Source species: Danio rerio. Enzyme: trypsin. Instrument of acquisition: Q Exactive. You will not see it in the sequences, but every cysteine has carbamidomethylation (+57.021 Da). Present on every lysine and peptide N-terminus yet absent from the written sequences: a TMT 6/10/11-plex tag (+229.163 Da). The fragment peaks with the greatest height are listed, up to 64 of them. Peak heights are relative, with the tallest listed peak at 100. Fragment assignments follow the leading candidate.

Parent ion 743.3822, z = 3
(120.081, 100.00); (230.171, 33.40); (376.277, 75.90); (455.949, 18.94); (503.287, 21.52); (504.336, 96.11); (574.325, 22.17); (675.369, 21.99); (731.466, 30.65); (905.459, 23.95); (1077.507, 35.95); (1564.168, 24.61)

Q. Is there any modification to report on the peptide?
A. No, there is none to report.

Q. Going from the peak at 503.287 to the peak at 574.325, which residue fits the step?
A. The two peaks differ by 71.038; this matches alanine (A), residue mass 71.037.

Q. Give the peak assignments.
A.
- 376.277: y1
- 504.336: y3
- 731.466: y5
- 503.287: b2
- 574.325: b3
- 675.369: b4
- 905.459: b6
- 1077.507: b8
- 120.081: F immonium
- 230.171: tag ion

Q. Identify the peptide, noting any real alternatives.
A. ICATTEGDCFINIGAK
Match probability: 99%

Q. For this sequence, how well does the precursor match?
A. Calculation gives m/z 743.3867, hence an error of -6.1 ppm.

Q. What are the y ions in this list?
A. y1, y3 and y5.

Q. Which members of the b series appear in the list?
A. b2, b3, b4, b6 and b8.

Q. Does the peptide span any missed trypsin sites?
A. No.